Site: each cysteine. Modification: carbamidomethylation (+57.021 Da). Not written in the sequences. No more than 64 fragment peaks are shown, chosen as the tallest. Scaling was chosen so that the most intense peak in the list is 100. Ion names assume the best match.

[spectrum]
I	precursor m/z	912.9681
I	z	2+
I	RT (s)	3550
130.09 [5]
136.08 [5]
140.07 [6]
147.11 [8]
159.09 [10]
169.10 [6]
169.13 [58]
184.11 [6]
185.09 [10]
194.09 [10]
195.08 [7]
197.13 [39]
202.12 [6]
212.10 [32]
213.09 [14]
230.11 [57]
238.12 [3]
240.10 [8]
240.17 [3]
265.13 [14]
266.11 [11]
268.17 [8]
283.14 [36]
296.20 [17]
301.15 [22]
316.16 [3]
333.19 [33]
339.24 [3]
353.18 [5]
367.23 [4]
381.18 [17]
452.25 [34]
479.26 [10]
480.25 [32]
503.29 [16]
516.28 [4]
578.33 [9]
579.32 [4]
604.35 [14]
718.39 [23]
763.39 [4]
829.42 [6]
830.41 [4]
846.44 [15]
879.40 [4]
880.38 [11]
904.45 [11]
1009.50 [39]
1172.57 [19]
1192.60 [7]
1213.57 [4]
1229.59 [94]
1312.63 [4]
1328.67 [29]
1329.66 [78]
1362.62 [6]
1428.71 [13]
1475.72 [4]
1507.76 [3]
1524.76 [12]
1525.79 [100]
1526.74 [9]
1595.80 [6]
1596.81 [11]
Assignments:
* 147.11 = y1
* 333.19 = y2
* 503.29 = y4
* 604.35 = y5
* 718.39 = y6
* 846.44 = y7
* 1009.50 = y8
* 1172.57 = y9
* 1229.59 = y10
* 1328.67 = y11
* 1524.76 = y13
* 1595.80 = y14
* 230.11 = b2
* 301.15 = b3
* 130.09 = y1-NH3
* 316.16 = y2-NH3
* 829.42 = y7-NH3
* 1507.76 = y13-NH3
* 212.10 = b2-H2O
* 213.09 = b2-NH3
* 283.14 = b3-H2O
* 381.18 = b4-NH3
* 479.26 = b5-H2O
* 480.25 = b5-NH3
* 578.33 = b6-H2O
* 579.32 = b6-NH3
* 1362.62 = b13-NH3
* 1475.72 = b14-NH3
* 202.12 = a2
* 904.45 = precursor-NH3^2
* 169.10 = internal AP
* 169.13 = internal PV-CO
* 197.13 = internal PV
* 268.17 = internal APV
* 296.20 = internal PVV
* 367.23 = internal APVV
* 516.28 = internal PVVGY
* 136.08 = Imm-Y
* 159.09 = Imm-W
* 1596.81 = y14 isotope
Likeliest peptide: QTAPVVGYYQNTGIWK, probability 99%
PTMs: none; Elemental formula: C85H125N21O24; Error: +0.6 ppm; Bond coverage: 12 of 15; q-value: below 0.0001; Species: Sordaria macrospora; Residues whose order the peaks leave open: Q1-T2, P4-V5, G13-I14

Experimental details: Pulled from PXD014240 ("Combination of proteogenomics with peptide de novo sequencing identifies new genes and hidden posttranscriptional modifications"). Derived from Sordaria macrospora. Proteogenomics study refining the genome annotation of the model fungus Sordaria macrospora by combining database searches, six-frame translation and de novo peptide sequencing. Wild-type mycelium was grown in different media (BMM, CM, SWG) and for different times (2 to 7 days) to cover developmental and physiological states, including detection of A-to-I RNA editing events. Recorded for this sample: strain: R19027 (wild type); genotype: wild type; genome: PRJNA391581; material: mycelium; time: 7 days; medium: BMM liquid medium; method: trypsin digestion, pH 8. Enzyme used for proteolysis: trypsin.